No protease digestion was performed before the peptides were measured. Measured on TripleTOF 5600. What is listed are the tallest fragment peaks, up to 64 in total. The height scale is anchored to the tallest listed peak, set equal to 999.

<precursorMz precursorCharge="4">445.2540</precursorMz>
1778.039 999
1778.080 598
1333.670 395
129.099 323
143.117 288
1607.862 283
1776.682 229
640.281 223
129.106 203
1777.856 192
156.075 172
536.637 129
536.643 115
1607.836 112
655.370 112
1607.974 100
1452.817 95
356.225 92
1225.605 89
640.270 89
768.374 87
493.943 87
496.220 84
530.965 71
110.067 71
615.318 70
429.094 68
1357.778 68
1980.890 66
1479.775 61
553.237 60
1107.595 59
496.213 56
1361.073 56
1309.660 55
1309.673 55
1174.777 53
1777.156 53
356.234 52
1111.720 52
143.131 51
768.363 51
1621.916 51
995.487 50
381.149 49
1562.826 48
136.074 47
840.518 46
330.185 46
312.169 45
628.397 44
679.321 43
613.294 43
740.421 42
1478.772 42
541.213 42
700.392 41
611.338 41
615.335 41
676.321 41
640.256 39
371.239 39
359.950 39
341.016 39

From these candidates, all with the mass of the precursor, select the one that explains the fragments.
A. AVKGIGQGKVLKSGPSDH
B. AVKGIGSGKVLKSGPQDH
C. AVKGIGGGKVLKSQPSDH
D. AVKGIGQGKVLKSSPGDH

(B)
Tally of matched b and y ions: 9 for A, 13 for B, 9 for C and 9 for D.

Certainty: 0.99
Assigned peaks: 143.12 a2, 156.08 y1, 356.23 b4, 381.15 y3-H2O, 493.94 y15 3+, 496.21 y4, 536.64 y16 3+, 553.24 y5, 640.27 y6, 655.37 y13 2+, 740.42 y15 2+, 768.36 y7, 1309.67 y13, 1479.78 y15, 1607.86 y16